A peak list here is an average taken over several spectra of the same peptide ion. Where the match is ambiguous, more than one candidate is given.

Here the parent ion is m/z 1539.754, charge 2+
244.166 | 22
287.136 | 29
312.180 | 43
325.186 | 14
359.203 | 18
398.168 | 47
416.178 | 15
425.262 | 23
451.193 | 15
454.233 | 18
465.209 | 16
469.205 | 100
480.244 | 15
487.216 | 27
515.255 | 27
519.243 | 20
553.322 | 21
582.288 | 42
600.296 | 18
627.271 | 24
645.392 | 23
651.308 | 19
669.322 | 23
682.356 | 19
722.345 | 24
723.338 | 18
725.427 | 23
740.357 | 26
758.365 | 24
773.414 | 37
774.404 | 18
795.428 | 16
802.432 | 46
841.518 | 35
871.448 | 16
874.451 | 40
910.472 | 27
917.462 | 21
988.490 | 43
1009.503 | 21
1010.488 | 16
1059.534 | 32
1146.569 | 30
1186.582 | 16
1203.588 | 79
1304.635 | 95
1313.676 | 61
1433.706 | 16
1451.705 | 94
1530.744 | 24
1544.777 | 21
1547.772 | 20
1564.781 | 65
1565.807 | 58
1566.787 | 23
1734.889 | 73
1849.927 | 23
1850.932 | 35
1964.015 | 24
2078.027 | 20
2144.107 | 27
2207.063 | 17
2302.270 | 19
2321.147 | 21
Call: ETGQALSALEDLDGLLFTGSAN[+0.9840]TGYQLHR
Estimated confidence: 90%
Modified residues: deamidation on N22 | Molecular formula: C133H208N36O48 | Matched intensity: 40% | Cleavages seen: 13 of 28 | Residues whose order the peaks leave open: E1-Q4, S7-A8, E10-D11, D13-L15, L16-N22, G24-Y25, H28-R29
Identified fragments: 312.180 = y2, 425.262 = y3, 553.322 = y4, 773.414 = y6, 874.451 = y7, 1565.807 = y14, 1850.932 = y17, 1964.015 = y18, 2321.147 = y21, 416.178 = b4, 487.216 = b5, 600.296 = b6, 758.365 = b8, 871.448 = b9, 1186.582 = y11-18, 1547.772 = y14-18, 774.404 = y14-18^2, 917.462 = y17-17^2, 398.168 = b4-18, 469.205 = b5-18, 582.288 = b6-18, 669.322 = b7-18, 740.357 = b8-18, 1530.744 = precursor-18^2, 287.136 = TGQ internal, 1566.787 = y14 isotope

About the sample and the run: Sample origin: Escherichia coli. Frag. method: HCD.